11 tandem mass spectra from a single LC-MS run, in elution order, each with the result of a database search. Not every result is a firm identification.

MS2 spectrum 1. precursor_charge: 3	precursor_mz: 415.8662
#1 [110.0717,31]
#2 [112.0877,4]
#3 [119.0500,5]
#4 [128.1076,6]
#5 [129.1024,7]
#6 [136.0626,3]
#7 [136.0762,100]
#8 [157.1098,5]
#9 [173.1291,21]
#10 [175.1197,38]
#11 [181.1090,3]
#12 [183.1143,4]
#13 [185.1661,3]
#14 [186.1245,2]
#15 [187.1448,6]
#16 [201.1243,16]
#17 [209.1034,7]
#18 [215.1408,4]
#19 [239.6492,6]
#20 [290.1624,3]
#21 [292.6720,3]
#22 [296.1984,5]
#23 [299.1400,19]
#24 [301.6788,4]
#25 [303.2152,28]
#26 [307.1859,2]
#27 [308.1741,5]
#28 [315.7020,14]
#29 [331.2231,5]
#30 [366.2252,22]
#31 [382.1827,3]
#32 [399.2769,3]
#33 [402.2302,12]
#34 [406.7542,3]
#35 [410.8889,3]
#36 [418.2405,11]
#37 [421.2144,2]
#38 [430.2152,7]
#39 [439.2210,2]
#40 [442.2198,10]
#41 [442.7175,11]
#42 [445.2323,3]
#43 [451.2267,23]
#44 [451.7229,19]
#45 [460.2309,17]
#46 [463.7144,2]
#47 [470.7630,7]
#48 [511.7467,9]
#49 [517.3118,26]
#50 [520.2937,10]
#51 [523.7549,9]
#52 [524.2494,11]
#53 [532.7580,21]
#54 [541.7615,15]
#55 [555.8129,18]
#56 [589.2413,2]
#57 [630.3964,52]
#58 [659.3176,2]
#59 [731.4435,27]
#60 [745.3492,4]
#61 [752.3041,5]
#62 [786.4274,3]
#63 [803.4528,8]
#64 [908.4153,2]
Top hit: YYAMDRDRR
Certainty: 60%
Peak annotations: 112.0877 = R-NH3 immonium; 136.0762 = Y immonium; 157.1098 = y_1-H2O; 175.1197 = y_1; 292.6720 = y_4-H2O++; 299.1400 = a_2; 301.6788 = y_4++; 331.2231 = y_2; 451.2267 = y_7-H2O++; 451.7229 = y_7-NH3++; 460.2309 = y_7++; 532.7580 = y_8-H2O++; 541.7615 = y_8++

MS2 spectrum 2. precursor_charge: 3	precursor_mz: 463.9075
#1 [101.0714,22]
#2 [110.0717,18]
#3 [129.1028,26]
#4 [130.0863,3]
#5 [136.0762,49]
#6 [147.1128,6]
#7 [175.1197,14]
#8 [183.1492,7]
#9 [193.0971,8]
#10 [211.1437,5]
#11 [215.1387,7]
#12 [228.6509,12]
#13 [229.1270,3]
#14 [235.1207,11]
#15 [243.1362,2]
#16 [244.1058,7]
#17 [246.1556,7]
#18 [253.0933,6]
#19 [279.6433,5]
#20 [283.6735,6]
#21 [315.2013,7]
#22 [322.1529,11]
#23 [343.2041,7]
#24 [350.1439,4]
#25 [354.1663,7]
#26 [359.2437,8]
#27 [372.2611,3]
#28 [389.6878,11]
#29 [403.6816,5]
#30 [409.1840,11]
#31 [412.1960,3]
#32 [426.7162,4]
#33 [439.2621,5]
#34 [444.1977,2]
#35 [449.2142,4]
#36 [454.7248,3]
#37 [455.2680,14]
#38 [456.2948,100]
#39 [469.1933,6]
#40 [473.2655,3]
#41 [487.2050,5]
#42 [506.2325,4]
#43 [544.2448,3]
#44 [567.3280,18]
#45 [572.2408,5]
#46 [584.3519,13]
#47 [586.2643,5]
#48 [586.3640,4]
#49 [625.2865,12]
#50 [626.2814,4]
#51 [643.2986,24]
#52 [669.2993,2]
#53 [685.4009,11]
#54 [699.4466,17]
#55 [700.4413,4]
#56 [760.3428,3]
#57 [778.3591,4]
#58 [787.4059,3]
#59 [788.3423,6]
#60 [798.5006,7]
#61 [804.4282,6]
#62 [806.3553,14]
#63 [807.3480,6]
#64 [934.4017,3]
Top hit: not identified

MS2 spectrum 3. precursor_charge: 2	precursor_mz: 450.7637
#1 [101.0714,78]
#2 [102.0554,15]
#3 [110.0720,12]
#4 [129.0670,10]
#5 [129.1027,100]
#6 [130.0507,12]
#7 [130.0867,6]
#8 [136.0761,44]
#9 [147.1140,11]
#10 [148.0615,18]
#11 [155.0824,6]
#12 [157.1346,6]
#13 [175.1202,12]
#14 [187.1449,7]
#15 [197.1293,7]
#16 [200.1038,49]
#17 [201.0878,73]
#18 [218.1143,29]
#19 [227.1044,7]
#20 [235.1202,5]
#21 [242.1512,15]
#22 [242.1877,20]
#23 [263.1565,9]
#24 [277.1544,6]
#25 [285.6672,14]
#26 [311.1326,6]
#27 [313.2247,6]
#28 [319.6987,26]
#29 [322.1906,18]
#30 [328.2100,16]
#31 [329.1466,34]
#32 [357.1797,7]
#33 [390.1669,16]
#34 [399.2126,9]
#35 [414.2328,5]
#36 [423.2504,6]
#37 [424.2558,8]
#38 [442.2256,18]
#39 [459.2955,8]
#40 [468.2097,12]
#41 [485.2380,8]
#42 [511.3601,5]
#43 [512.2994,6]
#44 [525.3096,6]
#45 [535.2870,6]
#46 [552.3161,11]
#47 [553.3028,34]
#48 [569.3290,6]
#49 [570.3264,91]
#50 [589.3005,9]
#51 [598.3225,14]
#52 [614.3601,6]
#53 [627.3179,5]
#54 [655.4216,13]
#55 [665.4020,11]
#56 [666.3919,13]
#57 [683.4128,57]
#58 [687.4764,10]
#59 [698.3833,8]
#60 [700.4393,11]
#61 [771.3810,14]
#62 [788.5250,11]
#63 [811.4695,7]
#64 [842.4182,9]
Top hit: AEGALQALK
Certainty: 60%
Peak annotations: 101.0714 = Q immonium; 102.0554 = E immonium; 129.1027 = y_1-H2O; 130.0867 = y_1-NH3; 147.1140 = y_1; 201.0878 = b_2; 242.1512 = internal GAL; 242.1877 = y_2-H2O; 311.1326 = b_4-H2O; 313.2247 = y_3-H2O; 329.1466 = b_4; 459.2955 = y_4; 683.4128 = y_7-NH3; 700.4393 = y_7; 811.4695 = y_8-H2O

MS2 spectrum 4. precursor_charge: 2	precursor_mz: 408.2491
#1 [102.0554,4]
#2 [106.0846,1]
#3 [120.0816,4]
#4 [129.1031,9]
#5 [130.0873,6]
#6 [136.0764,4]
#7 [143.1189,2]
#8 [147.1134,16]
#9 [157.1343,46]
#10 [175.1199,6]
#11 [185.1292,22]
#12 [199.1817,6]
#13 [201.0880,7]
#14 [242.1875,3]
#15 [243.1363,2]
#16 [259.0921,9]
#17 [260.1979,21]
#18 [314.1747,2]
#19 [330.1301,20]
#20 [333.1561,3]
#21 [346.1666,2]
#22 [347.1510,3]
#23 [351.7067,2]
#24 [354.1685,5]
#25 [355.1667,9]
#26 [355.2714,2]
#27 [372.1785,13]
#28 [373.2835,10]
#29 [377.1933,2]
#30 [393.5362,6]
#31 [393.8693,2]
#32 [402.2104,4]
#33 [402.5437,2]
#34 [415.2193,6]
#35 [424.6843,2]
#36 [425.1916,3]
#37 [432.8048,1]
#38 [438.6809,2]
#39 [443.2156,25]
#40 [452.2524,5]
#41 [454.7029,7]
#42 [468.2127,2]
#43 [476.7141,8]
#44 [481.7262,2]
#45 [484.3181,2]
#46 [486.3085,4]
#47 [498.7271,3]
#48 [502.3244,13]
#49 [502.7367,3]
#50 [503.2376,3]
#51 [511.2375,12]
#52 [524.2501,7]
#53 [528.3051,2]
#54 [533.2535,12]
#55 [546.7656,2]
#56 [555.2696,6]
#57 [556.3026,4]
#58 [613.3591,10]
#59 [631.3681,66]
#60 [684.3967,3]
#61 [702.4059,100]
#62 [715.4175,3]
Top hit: LAEEIIK
Certainty: 90%
Calculated mass: 814.4800 Da; Bonds covered: 6 of 6
Peak annotations: 102.0554 = E immonium; 129.1031 = y_1-H2O; 130.0873 = y_1-NH3; 147.1134 = y_1; 157.1343 = a_2; 185.1292 = b_2; 201.0880 = internal AE; 242.1875 = y_2-H2O; 243.1363 = internal EI; 259.0921 = internal EE; 260.1979 = y_2; 314.1747 = b_3; 330.1301 = internal AEE; 351.7067 = y_6++; 354.1685 = internal EEI-H2O; 355.2714 = y_3-H2O; 372.1785 = internal EEI; 373.2835 = y_3; 415.2193 = a_4; 443.2156 = b_4; 484.3181 = y_4-H2O; 502.3244 = y_4; 528.3051 = a_5; 556.3026 = b_5; 613.3591 = y_5-H2O; 631.3681 = y_5; 684.3967 = y_6-H2O; 702.4059 = y_6

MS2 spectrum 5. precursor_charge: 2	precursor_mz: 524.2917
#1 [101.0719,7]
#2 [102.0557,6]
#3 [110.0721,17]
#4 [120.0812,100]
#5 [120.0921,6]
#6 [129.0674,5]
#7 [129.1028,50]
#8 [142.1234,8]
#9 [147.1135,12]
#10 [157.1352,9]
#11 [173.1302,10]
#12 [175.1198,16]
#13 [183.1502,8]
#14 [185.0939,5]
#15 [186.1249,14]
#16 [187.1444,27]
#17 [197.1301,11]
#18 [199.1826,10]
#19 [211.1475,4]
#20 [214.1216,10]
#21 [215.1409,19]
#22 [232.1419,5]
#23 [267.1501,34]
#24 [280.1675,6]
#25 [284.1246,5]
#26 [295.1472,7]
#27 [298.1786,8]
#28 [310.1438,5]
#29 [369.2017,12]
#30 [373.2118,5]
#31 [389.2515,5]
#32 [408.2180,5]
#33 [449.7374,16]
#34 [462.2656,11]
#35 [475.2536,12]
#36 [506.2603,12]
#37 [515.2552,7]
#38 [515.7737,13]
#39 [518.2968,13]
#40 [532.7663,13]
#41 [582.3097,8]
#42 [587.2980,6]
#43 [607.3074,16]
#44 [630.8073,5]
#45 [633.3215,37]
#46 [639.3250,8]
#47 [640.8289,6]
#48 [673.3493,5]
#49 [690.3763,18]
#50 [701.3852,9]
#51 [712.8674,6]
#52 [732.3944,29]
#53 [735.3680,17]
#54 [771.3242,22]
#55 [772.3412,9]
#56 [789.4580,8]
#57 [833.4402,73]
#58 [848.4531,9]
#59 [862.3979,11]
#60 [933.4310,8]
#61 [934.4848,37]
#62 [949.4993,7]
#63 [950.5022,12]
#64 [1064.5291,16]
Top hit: ITTVDELTR
Certainty: 99%
Calculated mass: 1046.5608 Da; Bonds covered: 7 of 8
Peak annotations: 102.0557 = E immonium; 175.1198 = y_1; 187.1444 = a_2; 197.1301 = b_2-H2O; 215.1409 = b_2; 298.1786 = b_3-H2O; 389.2515 = y_3; 408.2180 = y_7-H2O++; 515.7737 = parent-NH3++; 518.2968 = y_4; 633.3215 = y_5; 732.3944 = y_6; 833.4402 = y_7; 934.4848 = y_8

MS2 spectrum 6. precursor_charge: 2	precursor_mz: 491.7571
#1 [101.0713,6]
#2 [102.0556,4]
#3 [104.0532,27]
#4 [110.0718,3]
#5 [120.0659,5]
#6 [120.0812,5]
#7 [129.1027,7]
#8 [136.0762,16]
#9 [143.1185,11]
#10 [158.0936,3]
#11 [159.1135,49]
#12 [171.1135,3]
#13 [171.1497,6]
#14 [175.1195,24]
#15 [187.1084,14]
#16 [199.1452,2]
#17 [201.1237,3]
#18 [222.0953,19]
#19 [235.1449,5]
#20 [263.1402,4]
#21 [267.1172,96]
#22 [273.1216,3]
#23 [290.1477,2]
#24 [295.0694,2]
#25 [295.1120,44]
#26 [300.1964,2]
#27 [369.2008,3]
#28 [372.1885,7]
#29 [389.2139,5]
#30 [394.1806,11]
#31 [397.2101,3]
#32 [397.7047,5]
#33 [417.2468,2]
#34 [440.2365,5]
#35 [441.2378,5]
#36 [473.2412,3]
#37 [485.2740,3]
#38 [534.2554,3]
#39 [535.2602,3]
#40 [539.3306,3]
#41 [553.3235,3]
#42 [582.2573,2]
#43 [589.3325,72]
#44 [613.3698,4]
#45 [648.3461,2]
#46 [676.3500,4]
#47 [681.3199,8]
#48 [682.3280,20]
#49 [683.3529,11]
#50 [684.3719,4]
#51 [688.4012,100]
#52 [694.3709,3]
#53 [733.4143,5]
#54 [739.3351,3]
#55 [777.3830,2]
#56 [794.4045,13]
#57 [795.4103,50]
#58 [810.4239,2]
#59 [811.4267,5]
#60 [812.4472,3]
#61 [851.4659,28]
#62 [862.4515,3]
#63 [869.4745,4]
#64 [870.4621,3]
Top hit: MYVVTVDR
Certainty: 90%
Calculated mass: 981.4954 Da; Bonds covered: 6 of 7
Peak annotations: 104.0532 = M immonium; 136.0762 = Y immonium; 158.0936 = y_1-NH3; 171.1497 = internal VV-CO; 175.1195 = y_1; 199.1452 = internal VV; 201.1237 = internal VT; 235.1449 = internal YV-CO; 263.1402 = internal YV; 267.1172 = a_2; 273.1216 = y_2-NH3; 290.1477 = y_2; 295.1120 = b_2; 372.1885 = y_3-NH3; 389.2139 = y_3; 394.1806 = b_3; 473.2412 = y_4-NH3; 589.3325 = y_5; 688.4012 = y_6; 851.4659 = y_7

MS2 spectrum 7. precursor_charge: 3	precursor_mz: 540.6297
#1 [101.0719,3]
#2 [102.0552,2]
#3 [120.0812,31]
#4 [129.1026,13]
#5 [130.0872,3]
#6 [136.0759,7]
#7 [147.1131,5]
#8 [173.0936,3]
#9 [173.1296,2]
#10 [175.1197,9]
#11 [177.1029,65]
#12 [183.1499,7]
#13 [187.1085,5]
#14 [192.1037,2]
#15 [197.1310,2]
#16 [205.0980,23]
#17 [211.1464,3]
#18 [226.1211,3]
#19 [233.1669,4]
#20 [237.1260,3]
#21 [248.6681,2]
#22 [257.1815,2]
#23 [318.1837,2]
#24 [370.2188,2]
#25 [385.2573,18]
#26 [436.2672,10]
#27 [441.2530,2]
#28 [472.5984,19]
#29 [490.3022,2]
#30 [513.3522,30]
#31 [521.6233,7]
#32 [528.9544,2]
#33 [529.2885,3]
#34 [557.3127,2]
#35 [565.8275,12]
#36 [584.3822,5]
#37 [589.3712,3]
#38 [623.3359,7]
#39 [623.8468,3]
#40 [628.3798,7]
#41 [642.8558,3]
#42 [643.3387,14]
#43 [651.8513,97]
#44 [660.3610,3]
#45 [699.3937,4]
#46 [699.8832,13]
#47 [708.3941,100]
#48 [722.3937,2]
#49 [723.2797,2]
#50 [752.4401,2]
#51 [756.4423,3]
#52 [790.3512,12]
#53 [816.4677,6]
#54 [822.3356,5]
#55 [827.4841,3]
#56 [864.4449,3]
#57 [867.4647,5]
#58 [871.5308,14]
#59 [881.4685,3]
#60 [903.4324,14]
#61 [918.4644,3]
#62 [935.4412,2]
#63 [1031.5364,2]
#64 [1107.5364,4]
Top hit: unknown

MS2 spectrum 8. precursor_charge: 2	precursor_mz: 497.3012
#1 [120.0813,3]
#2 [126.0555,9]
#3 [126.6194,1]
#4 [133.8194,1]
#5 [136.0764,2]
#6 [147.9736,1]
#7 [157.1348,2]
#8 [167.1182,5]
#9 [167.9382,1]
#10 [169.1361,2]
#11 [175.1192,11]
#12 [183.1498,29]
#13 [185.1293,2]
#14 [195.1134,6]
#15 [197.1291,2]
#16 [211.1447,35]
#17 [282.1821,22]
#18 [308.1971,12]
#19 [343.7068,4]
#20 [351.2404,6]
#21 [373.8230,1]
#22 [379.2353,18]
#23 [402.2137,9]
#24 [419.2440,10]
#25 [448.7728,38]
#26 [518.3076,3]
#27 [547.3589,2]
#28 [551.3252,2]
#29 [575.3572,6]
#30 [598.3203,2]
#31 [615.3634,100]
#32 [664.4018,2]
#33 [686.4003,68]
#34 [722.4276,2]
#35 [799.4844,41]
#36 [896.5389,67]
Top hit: none found

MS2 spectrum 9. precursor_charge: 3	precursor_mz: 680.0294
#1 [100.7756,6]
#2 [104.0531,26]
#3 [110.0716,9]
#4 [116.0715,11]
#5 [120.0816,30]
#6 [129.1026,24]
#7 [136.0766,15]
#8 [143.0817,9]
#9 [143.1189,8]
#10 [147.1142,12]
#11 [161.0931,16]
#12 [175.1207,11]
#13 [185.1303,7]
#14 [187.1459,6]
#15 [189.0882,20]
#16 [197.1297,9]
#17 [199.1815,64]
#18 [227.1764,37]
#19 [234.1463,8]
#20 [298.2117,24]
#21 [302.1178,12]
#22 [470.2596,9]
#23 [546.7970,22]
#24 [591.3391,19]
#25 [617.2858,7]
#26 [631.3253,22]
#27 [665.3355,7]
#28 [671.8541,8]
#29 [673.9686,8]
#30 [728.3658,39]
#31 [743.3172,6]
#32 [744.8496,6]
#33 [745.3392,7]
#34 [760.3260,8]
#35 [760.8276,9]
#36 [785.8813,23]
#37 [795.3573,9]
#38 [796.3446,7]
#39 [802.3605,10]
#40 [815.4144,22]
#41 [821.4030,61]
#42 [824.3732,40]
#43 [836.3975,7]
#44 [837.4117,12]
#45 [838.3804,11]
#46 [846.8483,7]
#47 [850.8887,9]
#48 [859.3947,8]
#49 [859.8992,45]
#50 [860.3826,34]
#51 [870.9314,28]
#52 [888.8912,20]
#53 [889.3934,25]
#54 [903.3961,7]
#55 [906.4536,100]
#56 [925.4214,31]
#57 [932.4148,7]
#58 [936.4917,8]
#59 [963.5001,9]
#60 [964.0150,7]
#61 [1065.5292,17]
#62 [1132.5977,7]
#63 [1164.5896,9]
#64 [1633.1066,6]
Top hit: IIAVADTFDAITTDRPYR
Certainty: 90%
Calculated mass: 2037.0531 Da; Bonds covered: 8 of 17
Peak annotations: 120.0816 = F immonium; 136.0766 = Y immonium; 175.1207 = y_1; 185.1303 = internal IA; 199.1815 = a_2; 227.1764 = b_2; 298.2117 = b_3; 546.7970 = y_9++; 591.3391 = y_4; 728.3658 = y_12++; 785.8813 = y_13++; 821.4030 = y_14++; 870.9314 = y_15++; 906.4536 = y_16++

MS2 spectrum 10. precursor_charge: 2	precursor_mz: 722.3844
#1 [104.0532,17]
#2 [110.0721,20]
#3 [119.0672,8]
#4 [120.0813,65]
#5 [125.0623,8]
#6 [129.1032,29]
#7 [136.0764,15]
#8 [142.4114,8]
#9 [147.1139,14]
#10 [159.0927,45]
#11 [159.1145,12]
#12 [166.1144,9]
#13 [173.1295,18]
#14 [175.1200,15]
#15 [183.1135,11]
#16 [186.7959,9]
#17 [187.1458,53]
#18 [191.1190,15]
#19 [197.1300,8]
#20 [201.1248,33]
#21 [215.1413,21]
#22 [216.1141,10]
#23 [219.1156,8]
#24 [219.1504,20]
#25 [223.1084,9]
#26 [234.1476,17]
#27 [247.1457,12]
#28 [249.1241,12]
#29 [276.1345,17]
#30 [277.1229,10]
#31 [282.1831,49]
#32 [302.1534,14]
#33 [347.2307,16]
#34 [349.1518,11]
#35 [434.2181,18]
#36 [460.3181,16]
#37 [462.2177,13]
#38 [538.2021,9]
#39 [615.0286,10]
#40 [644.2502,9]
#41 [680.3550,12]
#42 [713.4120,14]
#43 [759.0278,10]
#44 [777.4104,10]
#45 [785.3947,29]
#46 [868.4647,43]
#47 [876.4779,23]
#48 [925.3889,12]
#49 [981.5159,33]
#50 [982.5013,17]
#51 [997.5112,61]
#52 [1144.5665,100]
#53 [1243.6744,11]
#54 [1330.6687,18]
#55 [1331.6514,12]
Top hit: unidentified

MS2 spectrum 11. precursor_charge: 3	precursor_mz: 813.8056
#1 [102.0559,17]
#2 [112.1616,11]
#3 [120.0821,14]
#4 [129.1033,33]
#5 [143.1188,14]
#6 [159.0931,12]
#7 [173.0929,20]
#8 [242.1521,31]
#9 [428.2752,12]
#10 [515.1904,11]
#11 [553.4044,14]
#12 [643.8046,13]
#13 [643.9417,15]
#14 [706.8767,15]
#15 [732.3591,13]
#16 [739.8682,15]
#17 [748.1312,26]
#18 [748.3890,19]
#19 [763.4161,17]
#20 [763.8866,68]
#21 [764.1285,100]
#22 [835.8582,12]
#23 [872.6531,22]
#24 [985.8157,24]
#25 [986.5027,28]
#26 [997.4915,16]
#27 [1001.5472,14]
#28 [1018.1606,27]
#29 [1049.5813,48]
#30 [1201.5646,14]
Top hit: none found

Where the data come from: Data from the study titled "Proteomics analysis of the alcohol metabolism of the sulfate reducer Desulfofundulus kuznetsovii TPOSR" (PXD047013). The sample was sourced from Desulfofundulus sp. TPOSR. Recorded for this sample: strain: TPOSR (DSM 110707); genome: GCF_011393055.1; material: cells; treatment: lactate (20 mM) as electron donor; time: mid-exponential phase. Proteins were cut into peptides with trypsin. Setup: Orbitrap Exploris 480, HCD.